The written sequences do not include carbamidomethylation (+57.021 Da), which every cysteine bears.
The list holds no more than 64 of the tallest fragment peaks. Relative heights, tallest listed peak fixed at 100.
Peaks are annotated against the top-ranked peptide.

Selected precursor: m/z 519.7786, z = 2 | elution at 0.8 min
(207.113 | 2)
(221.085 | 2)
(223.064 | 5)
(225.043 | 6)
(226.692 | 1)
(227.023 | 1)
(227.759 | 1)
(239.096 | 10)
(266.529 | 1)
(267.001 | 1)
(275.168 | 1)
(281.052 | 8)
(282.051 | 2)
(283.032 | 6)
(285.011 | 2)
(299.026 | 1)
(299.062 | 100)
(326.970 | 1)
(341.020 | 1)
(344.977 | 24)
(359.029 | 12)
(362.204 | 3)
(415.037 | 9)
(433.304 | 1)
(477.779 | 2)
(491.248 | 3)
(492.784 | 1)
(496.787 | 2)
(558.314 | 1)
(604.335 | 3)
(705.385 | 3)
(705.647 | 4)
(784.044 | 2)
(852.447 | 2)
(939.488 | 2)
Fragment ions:
y6: 604.335
y9: 939.488
y8: 852.447
Call: VSTFEGSLAK
Match probability: 0.90
Other contenders: n/a
Monoisotopic mass: 1037.5393 Da
Explained intensity: 3%
Bond coverage: 3 of 9
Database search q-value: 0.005
Organism: Homo sapiens
Neutral mass: 1037.543 Da

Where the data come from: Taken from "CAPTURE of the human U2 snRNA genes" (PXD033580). This one is from Homo sapiens. Sample details: strain: HEK293 stably expressing dCas9BAP and BirA; material: crosslinked chromatin; treatment: no guide (dCas9 alone); extract: streptavidin pull-down of biotinylated dCas9 (CAPTURE). The digestion used trypsin. The measurements used Q Exactive as the mass spectrometer and HCD for fragmentation.